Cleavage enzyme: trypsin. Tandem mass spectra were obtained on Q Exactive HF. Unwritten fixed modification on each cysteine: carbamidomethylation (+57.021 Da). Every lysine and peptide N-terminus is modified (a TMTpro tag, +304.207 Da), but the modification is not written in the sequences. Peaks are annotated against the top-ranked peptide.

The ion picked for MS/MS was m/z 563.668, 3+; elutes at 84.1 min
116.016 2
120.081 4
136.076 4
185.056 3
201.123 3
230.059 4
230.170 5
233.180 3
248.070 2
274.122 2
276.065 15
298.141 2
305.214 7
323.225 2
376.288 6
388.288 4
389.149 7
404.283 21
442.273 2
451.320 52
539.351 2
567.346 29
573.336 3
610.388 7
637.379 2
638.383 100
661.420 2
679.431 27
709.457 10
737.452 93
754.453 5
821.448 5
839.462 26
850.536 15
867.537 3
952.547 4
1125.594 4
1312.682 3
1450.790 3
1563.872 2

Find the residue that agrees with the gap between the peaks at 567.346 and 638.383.
The difference is 71.037, which corresponds to alanine (A), residue mass 71.037.

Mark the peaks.
451.320 (y_1), 679.431 (y_3), 839.462 (y_4), 952.547 (y_5), 404.283 (b_1), 567.346 (b_2), 638.383 (b_3), 737.452 (b_4), 850.536 (b_5), 1125.594 (b_7), 661.420 (y_3-H2O), 821.448 (y_4-H2O), 376.288 (a_1), 539.351 (a_2), 610.388 (a_3), 709.457 (a_4), 248.070 (int. CD-CO), 274.122 (int. IC), 276.065 (int. CD), 389.149 (int. ICD), 136.076 (immonium Y), 305.214 (whole tag)

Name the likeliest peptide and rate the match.
VYAVICDLK - secure

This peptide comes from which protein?
E3 ubiquitin-protein ligase (Ubr1, D5MTG9), residues 472 to 480 (shared; other genes: 1).

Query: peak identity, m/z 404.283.
The annotation at m/z 404.283 is b_1, which stands for the first residue (V), charge 1+.